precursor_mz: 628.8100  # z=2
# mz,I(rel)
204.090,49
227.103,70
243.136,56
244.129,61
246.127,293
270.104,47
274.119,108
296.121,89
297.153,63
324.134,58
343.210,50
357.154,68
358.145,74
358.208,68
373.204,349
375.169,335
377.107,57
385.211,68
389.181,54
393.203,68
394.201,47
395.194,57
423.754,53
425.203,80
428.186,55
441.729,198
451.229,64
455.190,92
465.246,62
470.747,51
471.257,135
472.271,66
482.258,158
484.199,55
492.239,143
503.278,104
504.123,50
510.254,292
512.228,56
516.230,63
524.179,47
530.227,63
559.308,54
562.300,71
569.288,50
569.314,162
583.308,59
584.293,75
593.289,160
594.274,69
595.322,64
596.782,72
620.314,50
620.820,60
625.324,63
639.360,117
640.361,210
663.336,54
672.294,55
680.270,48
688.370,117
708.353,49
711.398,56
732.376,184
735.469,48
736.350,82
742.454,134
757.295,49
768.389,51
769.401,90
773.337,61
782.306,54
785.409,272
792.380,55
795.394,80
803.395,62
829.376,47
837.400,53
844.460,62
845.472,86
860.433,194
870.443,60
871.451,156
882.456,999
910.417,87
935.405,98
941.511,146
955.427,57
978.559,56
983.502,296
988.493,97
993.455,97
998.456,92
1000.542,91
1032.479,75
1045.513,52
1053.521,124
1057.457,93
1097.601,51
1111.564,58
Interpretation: C(+57.02)LTPPESVPEK
Certainty: almost certain, 99%
PTMs: carbamidomethylation on C1 | Molecular formula: C54H89N13O19S | Calculated mass: 1255.6118 Da | Share of listed intensity explained: 34% | Cleavages seen: 6 of 10 | Source protein: N-acetylgalactosamine-6-sulfatase (Galns, Q571E4) | Protein positions: 505-515 | Observed mass: 1255.605 Da | Order not fixed by the main ion series: C1-L2, P5-E6, P9-K11
Assigned peaks:
- 882.456: y8+
- 373.204: y3+
- 375.169: b3+
- 983.502: y9+
- 246.127: a2+
- 510.254: internal PPESV
- 785.409: y7+
- 441.729: y8++
- 274.119: b2+
- 425.203: internal TPPE
- 357.154: b3-H2O+
- 393.203: y7++
- 472.271: y4+
- 559.308: y5+
- 768.389: y7-NH3+

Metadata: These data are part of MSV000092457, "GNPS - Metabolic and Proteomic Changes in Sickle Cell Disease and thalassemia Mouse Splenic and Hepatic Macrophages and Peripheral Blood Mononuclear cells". Biological source: Mus musculus. Experimental condition: material: spleen macrophages; health: beta-thalassemia; genotype: Hbbth3/+ (heterozygous beta1/beta2 globin deletion). Protein cleavage by trypsin. Instrument = timsTOF Pro 2.